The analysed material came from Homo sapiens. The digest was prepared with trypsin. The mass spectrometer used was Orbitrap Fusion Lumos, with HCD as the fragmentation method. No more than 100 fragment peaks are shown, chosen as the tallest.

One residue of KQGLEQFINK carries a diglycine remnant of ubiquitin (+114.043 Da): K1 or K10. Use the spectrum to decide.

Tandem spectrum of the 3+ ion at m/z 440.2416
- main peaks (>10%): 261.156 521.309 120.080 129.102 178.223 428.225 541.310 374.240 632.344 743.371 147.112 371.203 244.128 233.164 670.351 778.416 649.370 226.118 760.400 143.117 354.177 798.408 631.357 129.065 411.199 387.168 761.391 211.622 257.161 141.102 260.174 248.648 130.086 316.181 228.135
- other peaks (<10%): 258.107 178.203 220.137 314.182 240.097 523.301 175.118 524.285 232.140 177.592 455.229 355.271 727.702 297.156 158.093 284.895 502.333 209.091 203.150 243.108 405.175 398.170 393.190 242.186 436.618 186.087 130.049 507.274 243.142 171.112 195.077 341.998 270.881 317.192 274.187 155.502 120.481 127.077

Checked against b3 at 428.225, y4 at 521.309 and b4 at 541.310: K1 fits, no fit for K10. It is on K1, making the peptide K[GG]QGLEQFINK.

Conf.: very strong, 99%
Peak annotations: 261.156 y2; 521.309 y4; 120.080 imm(F); 129.102 y1-H2O; 428.225 b3; 541.310 b4; 374.240 y3; 632.344 y5-NH3; 147.112 y1; 371.203 b2; 244.128 y2-NH3; 670.351 b5; 778.416 y6; 649.370 y5; 760.400 y6-H2O; 143.117 int(GL-CO); 354.177 b2-NH3; 798.408 b6; 411.199 b3-NH3; 387.168 int(EQF-H2O); 761.391 y6-NH3; 130.086 y1-NH3; 228.135 int(IN); 258.107 int(EQ); 240.097 int(EQ-H2O); 523.301 b4-H2O; 524.285 b4-NH3; 177.592 b2-NH3++; 158.093 int(QG-CO); 405.175 int(EQF); 186.087 int(QG); 171.112 int(GL)